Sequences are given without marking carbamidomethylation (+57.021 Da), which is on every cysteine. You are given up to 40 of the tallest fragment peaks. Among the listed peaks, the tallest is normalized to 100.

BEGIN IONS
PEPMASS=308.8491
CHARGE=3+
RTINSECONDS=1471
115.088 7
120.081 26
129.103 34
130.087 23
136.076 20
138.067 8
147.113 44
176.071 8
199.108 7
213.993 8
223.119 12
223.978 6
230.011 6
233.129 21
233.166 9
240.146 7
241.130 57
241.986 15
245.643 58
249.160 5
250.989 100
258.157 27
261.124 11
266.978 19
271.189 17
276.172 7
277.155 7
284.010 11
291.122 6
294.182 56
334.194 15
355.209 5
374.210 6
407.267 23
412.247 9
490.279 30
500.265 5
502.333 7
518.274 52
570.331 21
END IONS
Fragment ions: y1 +K at 147.113 | y2 +F at 294.182 | y3 +L at 407.267 | y4 +Y at 570.331 | y5(2+) +P at 334.194 | y6(2+) +R at 412.247 | b2 +TR at 258.157 | b3 +P at 355.209 | b4 +Y at 518.274 | y1-18 at 129.103 | y1-17 at 130.087 | y2-18 at 276.172 | y2-17 at 277.155 | b2-18 at 240.146 | b2-17 at 241.130 | b4-18 at 500.265 | a4 at 490.279 | internal PY-28 at 233.129 | internal PY at 261.124 | internal PYL at 374.210 | Imm-F at 120.081 | Imm-Y at 136.076
Best hit: TRPYLFK
Posterior probability: 99%
Monoisotopic mass: 923.5229 Da | Mass error: +2.8 ppm | Explained intensity: 62% | Backbone bonds with an ion: 6 of 6 | Order taken from the database: none

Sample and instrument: Taxon: Homo sapiens. The peptides result from digestion with trypsin. For these spectra the fragmentation method was HCD.